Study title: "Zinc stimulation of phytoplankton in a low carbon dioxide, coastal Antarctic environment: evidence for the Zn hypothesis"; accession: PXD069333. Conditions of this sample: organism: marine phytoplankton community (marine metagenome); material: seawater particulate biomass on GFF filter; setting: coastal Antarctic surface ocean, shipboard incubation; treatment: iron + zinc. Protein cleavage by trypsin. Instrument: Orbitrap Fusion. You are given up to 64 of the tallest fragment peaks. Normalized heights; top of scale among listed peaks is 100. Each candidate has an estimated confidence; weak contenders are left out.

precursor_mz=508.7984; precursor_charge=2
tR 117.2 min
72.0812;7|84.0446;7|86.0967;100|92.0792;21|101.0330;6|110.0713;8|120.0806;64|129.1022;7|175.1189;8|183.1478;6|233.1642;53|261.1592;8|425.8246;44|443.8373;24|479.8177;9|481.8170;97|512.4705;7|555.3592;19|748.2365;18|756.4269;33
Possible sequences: {"IFPIRENK": 0.40}
Peak annotations: 86.0967 [imm(L/I)] | 120.0806 [imm(F)] | 233.1642 [a2] | 756.4269 [b6] | 261.1592 [b2] | 84.0446 [imm(E-H2O)] | 129.1022 [y1-H2O]